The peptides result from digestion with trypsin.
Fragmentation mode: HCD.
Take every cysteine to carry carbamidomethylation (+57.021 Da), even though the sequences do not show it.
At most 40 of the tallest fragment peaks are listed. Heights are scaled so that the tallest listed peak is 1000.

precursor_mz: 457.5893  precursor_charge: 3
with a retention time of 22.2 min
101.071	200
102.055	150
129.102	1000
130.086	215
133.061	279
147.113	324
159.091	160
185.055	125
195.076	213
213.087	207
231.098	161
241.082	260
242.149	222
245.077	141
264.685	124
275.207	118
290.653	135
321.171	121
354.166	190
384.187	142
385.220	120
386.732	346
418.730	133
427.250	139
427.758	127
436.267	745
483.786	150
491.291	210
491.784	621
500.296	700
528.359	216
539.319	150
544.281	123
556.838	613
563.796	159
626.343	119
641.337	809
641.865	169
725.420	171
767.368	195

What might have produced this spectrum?
EELQVFRGHKK
Conf.: 0.99

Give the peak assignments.
immonium Q 101.071
a1 102.055
y1-H2O 129.102
y1-NH3 130.086
y1 147.113
a2 231.098
b2-H2O 241.082
int. LQ 242.149
y2 275.207
b3-H2O 354.166
y6^2 386.732
y7-NH3^2 427.758
y7^2 436.267
y8-NH3^2 491.784
y8^2 500.296
y9^2 556.838

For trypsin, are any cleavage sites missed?
Cleavage did not occur after R7 and K10; the total is 2.

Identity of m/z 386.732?
m/z 386.732 represents y6^2, namely the last 6 residues (FRGHKK), charge 2+.

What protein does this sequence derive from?
pre-mRNA 3' end processing protein WDR33 (WDR33, Q9C0J8), residues 322 to 332.